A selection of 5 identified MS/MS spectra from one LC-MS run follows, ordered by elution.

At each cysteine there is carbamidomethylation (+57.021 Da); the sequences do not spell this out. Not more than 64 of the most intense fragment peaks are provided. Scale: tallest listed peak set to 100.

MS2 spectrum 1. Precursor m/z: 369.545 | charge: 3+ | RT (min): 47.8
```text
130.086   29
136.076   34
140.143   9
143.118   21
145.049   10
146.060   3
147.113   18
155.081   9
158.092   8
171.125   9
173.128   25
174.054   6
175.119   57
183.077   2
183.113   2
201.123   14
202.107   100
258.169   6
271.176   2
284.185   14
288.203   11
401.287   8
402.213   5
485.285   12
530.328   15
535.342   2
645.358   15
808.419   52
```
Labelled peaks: 175.12 (y1), 288.20 (y2), 401.29 (y3), 530.33 (y4), 645.36 (y5), 808.42 (y6), 158.09 (y1-NH3), 271.18 (y2-NH3), 143.12 (a2), 136.08 (immonium Y)
Potential peptides: {"VAKYN(+0.98)Q(+0.98)LLR": "99%"}
Modifications: deamidation on N5 and deamidation on Q6
Molecular formula: C50H83N13O15
Calculated mass: 1105.6132 Da
Cleavages seen: 6 of 8
Stretches of unproven order: V1-K3

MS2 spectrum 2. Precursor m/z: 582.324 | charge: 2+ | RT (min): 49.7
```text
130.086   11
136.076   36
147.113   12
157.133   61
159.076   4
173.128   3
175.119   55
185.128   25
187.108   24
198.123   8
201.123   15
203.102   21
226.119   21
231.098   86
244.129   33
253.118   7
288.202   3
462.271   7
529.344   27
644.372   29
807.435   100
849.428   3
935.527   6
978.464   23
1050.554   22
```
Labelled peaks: 175.12 (y1), 288.20 (y2), 529.34 (y4), 644.37 (y5), 807.44 (y6), 935.53 (y7), 1050.55 (y8), 201.12 (a2), 244.13 (int. N(+0.98)K), 136.08 (immonium Y)
Potential peptides: {"IN(+0.98)KYN(+0.98)QLLR": "95%"}
Modifications: deamidation on N2 and deamidation on N5
Molecular formula: C52H86N14O16
Calculated mass: 1162.6346 Da
Cleavages seen: 7 of 8
Stretches of unproven order: Q6-L7

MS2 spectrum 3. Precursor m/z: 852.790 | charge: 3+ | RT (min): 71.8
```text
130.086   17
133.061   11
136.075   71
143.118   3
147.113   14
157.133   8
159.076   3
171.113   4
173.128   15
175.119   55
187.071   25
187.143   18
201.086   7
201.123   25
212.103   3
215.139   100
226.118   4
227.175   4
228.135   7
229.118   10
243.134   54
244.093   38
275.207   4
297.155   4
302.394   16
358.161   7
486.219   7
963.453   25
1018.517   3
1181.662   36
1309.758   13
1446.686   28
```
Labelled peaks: 147.11 (y1), 275.21 (y2), 1181.66 (y10), 1309.76 (y11), 243.13 (b2), 358.16 (b3), 486.22 (b4), 130.09 (y1-NH3), 1018.52 (b18-H2O++), 215.14 (a2), 143.12 (int. LG-CO), 159.08 (int. GE-CO), 171.11 (int. LG), 187.07 (int. GE), 201.12 (int. EV-CO), 228.14 (int. NL), 229.12 (int. EV), 244.09 (int. DQ), 136.08 (immonium Y)
Potential peptides: {"IEDQLGEVAQYKGLQAFYNLKK at M+1": "90%"}
Modifications: none
Molecular formula: C117H183N29O35
Calculated mass: 2554.3431 Da
Cleavages seen: 7 of 21
Stretches of unproven order: I1-E2, L5-Y11, G13-L20

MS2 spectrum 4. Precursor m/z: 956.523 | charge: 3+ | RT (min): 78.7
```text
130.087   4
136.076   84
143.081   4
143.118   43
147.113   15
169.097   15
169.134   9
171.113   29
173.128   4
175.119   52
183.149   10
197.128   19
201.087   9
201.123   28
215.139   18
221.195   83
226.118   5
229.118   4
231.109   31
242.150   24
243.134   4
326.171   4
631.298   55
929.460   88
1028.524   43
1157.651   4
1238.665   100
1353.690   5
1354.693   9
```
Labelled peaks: 175.12 (y1), 631.30 (y5), 929.46 (y8), 1028.52 (y9), 1238.67 (y11), 1353.69 (y12), 171.11 (b2), 242.15 (b3), 143.12 (a2), 143.08 (int. AA), 173.13 (int. VT-CO), 201.09 (int. AE), 201.12 (int. VT), 226.12 (int. QP), 326.17 (int. DPL), 1354.69 (y12 M+1)
Potential peptides: {"VAAETPEKIFKVTVDPLVGLQPCQAR at M+1": "90%"}
Modifications: only the fixed ones
Molecular formula: C128H212N34O38S
Calculated mass: 2865.5422 Da
Cleavages seen: 8 of 25
Stretches of unproven order: V1-A2, E4-V14, P16-L17, G19-Q21, P22-A25

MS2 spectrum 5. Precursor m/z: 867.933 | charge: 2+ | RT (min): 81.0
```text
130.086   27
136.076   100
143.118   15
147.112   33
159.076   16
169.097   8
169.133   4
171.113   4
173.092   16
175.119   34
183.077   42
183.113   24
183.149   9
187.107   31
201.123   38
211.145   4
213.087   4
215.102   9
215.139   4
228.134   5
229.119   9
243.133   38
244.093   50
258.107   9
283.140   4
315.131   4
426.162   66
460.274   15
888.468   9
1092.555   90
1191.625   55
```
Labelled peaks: 147.11 (y1), 460.27 (y4), 888.47 (y8), 1092.56 (y10), 1191.63 (y11), 258.11 (b3), 130.09 (y1-NH3), 183.08 (b2-H2O), 426.16 (b5-H2O), 173.09 (a2), 187.11 (int. DV-CO), 201.12 (int. DL-CO), 215.10 (int. DV), 215.14 (int. EI-CO), 229.12 (int. DL), 243.13 (int. EI), 244.09 (int. GAD), 315.13 (int. AGAD)
Potential peptides: {"EAGADVVGFEDLAAEIK at M+1": "90%"}
Modifications: none
Molecular formula: C76H120N18O28
Calculated mass: 1732.8519 Da
Cleavages seen: 6 of 16
Stretches of unproven order: E1-G3, A4-V6, G8-F9, E10-A13, A14-I16

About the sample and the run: Proteins were proteolysed with trypsin. Instrument = Q Exactive.